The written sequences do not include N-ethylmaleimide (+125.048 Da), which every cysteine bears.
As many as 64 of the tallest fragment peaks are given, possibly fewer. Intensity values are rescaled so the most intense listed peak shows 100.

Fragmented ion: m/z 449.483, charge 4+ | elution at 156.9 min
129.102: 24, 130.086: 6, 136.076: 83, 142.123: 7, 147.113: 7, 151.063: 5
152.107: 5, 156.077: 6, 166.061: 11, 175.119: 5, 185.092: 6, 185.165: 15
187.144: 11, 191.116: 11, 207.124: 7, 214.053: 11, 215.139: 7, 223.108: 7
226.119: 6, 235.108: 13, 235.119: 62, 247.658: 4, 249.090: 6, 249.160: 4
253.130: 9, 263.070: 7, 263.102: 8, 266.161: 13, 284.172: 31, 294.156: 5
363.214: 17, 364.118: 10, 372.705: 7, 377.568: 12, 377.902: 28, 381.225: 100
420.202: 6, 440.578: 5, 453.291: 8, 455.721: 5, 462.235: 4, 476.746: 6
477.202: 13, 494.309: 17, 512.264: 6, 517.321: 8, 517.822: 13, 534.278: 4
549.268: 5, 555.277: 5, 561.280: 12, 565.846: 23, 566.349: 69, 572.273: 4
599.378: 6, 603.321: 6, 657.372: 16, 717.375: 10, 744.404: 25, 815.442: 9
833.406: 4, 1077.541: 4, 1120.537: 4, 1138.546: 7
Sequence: LTM[+15.9949]DLKDFASYLPHK (firm, 99%)
PTMs: oxidation on M3; Chemical formula: C82H127N19O24S; Intensity explained: 65%; Cleavages seen: 14 of 14; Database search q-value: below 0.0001; From protein: TEP1-F (Tep4, M9PDR0); Measured neutral mass: 1793.903 Da; Stretches of unproven order: none
Peak assignments:
- 381.225: y3
- 136.076: immonium Y
- 235.119: int PH
- 284.172: y2
- 744.404: y6
- 129.102: y1-H2O
- 494.309: y4
- 363.214: y3-H2O
- 657.372: y5
- 266.161: y2-H2O
- 477.202: b4
- 235.108: int DF-CO
- 561.280: y14^3
- 191.116: y3^2
- 187.144: a2
- 717.375: y12^2
- 364.118: int TM[+15.9949]D
- 815.442: y7
- 263.102: int DF
- 215.139: b2
- 372.705: y6^2
- 147.113: y1
- 1138.546: b10
- 263.070: int M[+15.9949]D
- 207.124: int PH-CO
- 130.086: y1-NH3
- 249.090: int TM[+15.9949]
- 603.321: y10^2
- 1120.537: b10-H2O
- 247.658: y4^2
- 1077.541: y9
- 572.273: b5-H2O
- 462.235: int KDFA
- 833.406: b7

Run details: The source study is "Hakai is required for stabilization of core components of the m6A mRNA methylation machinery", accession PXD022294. Sample species: Drosophila melanogaster. Recorded for this sample: strain: S2R+; material: cells; genotype: control knockdown (lacZ dsRNA). Protease for the digest: trypsin. Fragmentation was carried out by HCD, with Q Exactive Plus as the instrument.